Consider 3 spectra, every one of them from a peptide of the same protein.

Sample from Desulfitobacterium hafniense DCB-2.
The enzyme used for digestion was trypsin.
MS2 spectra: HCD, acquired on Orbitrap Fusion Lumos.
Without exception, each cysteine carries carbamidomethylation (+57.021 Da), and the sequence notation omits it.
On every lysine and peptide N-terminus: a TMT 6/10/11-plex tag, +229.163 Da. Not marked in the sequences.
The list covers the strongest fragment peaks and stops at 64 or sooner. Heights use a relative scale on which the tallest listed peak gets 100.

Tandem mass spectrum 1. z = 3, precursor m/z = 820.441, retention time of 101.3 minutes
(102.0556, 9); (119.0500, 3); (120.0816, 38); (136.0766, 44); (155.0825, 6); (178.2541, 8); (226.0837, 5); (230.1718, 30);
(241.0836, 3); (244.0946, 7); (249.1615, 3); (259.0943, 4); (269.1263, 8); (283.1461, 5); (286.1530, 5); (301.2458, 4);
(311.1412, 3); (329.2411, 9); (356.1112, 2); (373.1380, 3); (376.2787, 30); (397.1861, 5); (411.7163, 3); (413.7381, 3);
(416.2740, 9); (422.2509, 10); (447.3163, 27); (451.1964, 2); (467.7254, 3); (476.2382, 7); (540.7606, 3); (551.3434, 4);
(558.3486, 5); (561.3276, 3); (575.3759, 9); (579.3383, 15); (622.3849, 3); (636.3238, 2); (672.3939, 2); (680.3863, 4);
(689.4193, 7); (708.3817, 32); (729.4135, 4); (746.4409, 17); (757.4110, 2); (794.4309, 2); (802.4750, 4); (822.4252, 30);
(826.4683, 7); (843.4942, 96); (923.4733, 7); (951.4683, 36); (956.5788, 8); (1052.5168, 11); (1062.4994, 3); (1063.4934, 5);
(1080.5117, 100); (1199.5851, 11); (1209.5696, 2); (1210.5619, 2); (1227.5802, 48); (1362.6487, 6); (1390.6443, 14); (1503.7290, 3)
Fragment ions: 376.2787 -> y1 +K, 447.3163 -> y2 +A, 575.3759 -> y3 +Q, 689.4193 -> y4 +N, 746.4409 -> y5 +G, 843.4942 -> y6 +P, 422.2509 -> y6++, 956.5788 -> y7 +L, 329.2411 -> b1 +V, 416.2740 -> b2 +S, 579.3383 -> b3 +Y, 708.3817 -> b4 +E, 822.4252 -> b5 +N, 951.4683 -> b6 +E, 1080.5117 -> b7 +E, 1227.5802 -> b8 +F, 1390.6443 -> b9 +Y, 1503.7290 -> b10 +L, 558.3486 -> y3-NH3, 672.3939 -> y4-NH3, 729.4135 -> y5-NH3, 826.4683 -> y6-NH3, 413.7381 -> y6-NH3++, 561.3276 -> b3-H2O, 1062.4994 -> b7-H2O, 1063.4934 -> b7-NH3, 1209.5696 -> b8-H2O, 1210.5619 -> b8-NH3, 301.2458 -> a1, 551.3434 -> a3, 680.3863 -> a4, 794.4309 -> a5, 923.4733 -> a6, 1052.5168 -> a7, 1199.5851 -> a8, 1362.6487 -> a9, 155.0825 -> internal PG, 226.0837 -> internal EN-H2O, 241.0836 -> internal EE-H2O, 244.0946 -> internal EN, 259.0943 -> internal EE, 269.1263 -> internal PGN, 283.1461 -> internal FY-CO, 311.1412 -> internal FY, 373.1380 -> internal ENE, 397.1861 -> internal PGNQ, 102.0556 -> imm. E, 120.0816 -> imm. F, 136.0766 -> imm. Y, 230.1718 -> cleaved tag
Matches: {"VSYENEEFYLLPGNQAK": 0.99}

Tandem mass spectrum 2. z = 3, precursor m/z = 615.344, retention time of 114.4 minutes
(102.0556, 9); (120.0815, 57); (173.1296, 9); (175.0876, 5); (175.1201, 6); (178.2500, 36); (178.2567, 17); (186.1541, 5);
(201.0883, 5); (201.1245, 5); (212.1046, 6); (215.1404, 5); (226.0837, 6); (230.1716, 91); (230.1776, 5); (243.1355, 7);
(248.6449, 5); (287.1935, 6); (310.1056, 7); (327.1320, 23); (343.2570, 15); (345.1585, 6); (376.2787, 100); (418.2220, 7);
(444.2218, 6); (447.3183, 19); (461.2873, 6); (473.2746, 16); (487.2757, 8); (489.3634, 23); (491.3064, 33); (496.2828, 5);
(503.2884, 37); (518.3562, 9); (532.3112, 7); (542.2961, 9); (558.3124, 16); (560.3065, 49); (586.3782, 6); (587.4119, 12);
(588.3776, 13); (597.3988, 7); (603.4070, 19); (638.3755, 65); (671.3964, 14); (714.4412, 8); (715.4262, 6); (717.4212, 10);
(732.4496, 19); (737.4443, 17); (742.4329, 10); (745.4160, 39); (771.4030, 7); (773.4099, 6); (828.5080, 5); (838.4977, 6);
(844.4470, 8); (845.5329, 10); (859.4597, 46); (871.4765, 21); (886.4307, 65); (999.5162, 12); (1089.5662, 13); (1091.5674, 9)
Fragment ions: 376.2787 -> y1 +K, 491.3064 -> y2 +D, 638.3755 -> y3 +F, 737.4443 -> y4 +V, 838.4977 -> y5 +T, 343.2570 -> b1 +I, 503.2884 -> b2 +C, 745.4160 -> b4 +LE, 859.4597 -> b5 +N, 1089.5662 -> b7-H2O, 588.3776 -> a3, 717.4212 -> a4, 102.0556 -> imm. E, 120.0815 -> imm. F, 230.1716 -> cleaved tag
Matches: {"ICLENFTVFDK": 0.99}
Probable second peptide in the scan: GWSPNDLLENLK, charge 3, m/z 615.35; its peaks: 473.2746 -> b2, 489.3634 -> y2, 560.3065 -> b3, 603.4070 -> y3, 732.4496 -> y4, 771.4030 -> b5, 845.5329 -> y5, 886.4307 -> b6, 999.5162 -> b7

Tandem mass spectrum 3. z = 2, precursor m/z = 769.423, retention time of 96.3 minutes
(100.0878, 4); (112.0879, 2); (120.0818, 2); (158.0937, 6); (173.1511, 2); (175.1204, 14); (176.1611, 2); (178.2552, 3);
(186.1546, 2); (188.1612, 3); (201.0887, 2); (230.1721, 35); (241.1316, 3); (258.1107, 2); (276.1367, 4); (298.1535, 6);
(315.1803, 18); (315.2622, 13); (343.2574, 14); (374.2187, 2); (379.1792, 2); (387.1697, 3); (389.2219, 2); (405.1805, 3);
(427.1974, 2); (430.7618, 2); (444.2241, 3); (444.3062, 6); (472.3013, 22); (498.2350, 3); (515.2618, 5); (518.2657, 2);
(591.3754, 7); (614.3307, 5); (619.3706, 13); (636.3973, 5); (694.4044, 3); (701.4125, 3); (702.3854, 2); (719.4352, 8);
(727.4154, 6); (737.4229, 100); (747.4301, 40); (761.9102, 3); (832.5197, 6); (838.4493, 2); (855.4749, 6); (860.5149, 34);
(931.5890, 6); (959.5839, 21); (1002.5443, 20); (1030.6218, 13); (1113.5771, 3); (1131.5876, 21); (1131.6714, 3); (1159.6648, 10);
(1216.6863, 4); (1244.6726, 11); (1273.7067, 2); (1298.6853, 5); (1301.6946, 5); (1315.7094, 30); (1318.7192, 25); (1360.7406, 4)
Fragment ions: 175.1204 -> y1 +R, 379.1792 -> y3 +GM[Oxidation], 343.2574 -> b1 +L, 472.3013 -> b2 +E, 619.3706 -> b3 +F, 747.4301 -> b4 +Q, 860.5149 -> b5 +L, 959.5839 -> b6 +V, 1030.6218 -> b7 +A, 1159.6648 -> b8 +E, 1216.6863 -> b9 +G, 158.0937 -> y1-NH3, 315.1803 -> y3-CH4SO, 444.2241 -> y4-CH4SO, 515.2618 -> y5-CH4SO, 614.3307 -> y6-CH4SO, 727.4154 -> y7-CH4SO, 855.4749 -> y8-CH4SO, 1002.5443 -> y9-CH4SO, 1131.5876 -> y10-CH4SO, 315.2622 -> a1, 444.3062 -> a2, 591.3754 -> a3, 719.4352 -> a4, 832.5197 -> a5, 931.5890 -> a6, 1131.6714 -> a8, 737.4229 -> precursor-CH4SO++, 258.1107 -> internal AEG, 387.1697 -> internal EFQ-H2O, 389.2219 -> internal FQL, 405.1805 -> internal EFQ, 518.2657 -> internal EFQL, 112.0879 -> imm. R-NH3, 120.0818 -> imm. F, 230.1721 -> cleaved tag
Matches: {"LEFQLVAEGM[Oxidation]R": 0.99}

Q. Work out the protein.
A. AAA ATPase (Dhaf_0648, B8FVS7).

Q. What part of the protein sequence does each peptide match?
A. ICLENFTVFDK (6-16), VSYENEEFYLLPGNQAK (193-209), LEFQLVAEGMR (210-220).

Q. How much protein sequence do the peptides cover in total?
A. Sequence coverage: 39/340 residues, 11%.